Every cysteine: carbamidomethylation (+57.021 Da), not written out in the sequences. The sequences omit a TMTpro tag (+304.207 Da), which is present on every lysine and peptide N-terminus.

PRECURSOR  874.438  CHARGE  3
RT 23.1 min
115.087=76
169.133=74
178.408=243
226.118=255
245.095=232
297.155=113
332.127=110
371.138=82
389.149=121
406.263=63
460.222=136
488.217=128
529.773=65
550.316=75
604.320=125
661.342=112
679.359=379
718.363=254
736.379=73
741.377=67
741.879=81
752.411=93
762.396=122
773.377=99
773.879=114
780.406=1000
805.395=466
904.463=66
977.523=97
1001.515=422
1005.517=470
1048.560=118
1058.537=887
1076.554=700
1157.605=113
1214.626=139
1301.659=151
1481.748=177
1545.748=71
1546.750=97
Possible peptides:
1. TGSETPQAPM(+15.99)SGVGPVSGGPGGFGR(+14.02)	medium
Observed mass: 2620.292 Da
Fragment ions:
mz,ion
226.118,PQ internal
245.095,PM(+15.99) internal
297.155,PQA internal
332.127,PM(+15.99)S internal
389.149,PM(+15.99)SG internal
406.263,b1
488.217,PM(+15.99)SGV internal
529.773,y12 2+
550.316,b3
604.320,y6
661.342,y7
679.359,b4
718.363,y8
741.377,y17-CH4SO 2+
741.879,y17-CH4SO 2+ isotope
752.411,a5
762.396,b5-H2O
773.377,y17 2+
773.879,y17 2+ isotope
780.406,b5
805.395,y9
904.463,y10
977.523,a7
1001.515,y11
1005.517,b7
1048.560,a8
1058.537,y12
1076.554,b8
1157.605,y13
1214.626,y14
1301.659,y15
1481.748,y17-CH4SO
1545.748,y17
1546.750,b13-NH3

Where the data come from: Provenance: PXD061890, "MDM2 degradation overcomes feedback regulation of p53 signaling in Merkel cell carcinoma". The sample analysed here came from Homo sapiens. Digest: trypsin. Fragmentation: HCD; instrument: Orbitrap Fusion Lumos.